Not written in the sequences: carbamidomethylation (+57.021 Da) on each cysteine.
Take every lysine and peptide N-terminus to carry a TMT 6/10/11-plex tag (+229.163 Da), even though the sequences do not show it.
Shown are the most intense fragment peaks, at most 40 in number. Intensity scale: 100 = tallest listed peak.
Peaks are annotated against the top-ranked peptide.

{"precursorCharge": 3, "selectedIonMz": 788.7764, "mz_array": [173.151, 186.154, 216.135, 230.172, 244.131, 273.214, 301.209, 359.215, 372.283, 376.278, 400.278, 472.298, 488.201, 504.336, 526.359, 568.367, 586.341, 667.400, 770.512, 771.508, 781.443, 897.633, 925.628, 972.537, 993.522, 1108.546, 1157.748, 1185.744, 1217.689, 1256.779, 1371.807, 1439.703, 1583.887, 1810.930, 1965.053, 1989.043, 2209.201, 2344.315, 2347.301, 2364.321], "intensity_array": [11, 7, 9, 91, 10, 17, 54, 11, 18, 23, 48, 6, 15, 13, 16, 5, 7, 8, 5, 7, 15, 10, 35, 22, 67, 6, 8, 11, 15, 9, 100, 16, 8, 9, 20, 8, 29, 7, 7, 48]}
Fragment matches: 376.278 (y1), 504.336 (y2), 667.400 (y3), 781.443 (y4), 993.522 (y6), 1108.546 (y7), 1439.703 (y10), 1965.053 (y13), 301.209 (b1), 400.278 (b2), 568.367 (b4), 925.628 (b5), 1185.744 (b7), 1256.779 (b8), 1371.807 (b9), 1583.887 (b11), 1989.043 (b14), 273.214 (a1), 372.283 (a2), 897.633 (a5), 1157.748 (a7), 2364.321 (prec), 526.359 (int PAK), 230.172 (cleaved tag)
Candidate sequences:
1) AVPAKPYADPDNYQK, probability 99%
Modified residues: only the fixed ones; Molecular formula: C100[13C]12H173N22[15N]3O30; Error: -0.8 ppm; Intensity explained: 79%; Cleavages seen: 11 of 14; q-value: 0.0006; From protein: Cysteine synthase (cysK2, Q0KAG7)

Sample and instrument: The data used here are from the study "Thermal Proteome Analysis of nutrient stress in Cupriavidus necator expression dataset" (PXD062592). The biological source of the sample is Cupriavidus necator H16. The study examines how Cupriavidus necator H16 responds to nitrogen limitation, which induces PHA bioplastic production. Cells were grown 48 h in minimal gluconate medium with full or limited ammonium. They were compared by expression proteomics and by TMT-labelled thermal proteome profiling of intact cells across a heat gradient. Conditions of this sample: strain: H16; material: cells. The proteins underwent trypsin digestion. Measurements were performed with Q Exactive as the instrument. Fragment peaks have been charge-reduced to 1+ wherever their charge could be determined.